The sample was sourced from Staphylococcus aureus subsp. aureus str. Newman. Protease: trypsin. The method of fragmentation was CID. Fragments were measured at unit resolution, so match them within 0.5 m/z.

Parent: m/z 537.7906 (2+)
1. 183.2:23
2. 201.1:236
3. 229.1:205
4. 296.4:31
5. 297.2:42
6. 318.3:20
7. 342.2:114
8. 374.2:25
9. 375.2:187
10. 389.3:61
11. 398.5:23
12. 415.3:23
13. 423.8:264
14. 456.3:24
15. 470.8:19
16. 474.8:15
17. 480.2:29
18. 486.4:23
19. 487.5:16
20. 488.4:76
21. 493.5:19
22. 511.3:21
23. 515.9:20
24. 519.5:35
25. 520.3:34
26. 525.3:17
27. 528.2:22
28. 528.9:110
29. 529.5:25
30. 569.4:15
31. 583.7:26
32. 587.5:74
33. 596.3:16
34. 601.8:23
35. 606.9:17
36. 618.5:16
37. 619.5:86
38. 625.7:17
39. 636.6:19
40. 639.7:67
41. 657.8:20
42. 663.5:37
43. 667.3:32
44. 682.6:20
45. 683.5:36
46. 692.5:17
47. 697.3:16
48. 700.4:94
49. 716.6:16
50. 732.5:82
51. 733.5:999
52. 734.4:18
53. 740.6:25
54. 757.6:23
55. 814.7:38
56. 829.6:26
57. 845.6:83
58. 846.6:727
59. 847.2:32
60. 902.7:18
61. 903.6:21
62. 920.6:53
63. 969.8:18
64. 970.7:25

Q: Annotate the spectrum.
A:
318.3 → y2
375.2 → y3
488.4 → y4
619.5 → y5
733.5 → y6
846.6 → y7
423.8 → y7^2
229.1 → b2
342.2 → b3
456.3 → b4
587.5 → b5
700.4 → b6
757.6 → b7
920.6 → b8
683.5 → b6-NH3
903.6 → b8-NH3
201.1 → a2
528.9 → parent-H2O^2
734.4 → y6 isotope

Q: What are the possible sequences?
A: DLINMIGYK[Label:13C(6)15N(2)] (confidence 99%)

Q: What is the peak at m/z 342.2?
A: m/z 342.2 corresponds to b3, i.e. the first 3 residues (DLI), charge 1+.

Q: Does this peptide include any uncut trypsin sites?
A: Count: 0.

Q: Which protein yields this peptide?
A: Coenzyme A disulfide reductase (cdr, A6QFI1), residues 428 to 436.

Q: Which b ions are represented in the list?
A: b2, b3, b4, b5, b6, b7 and b8.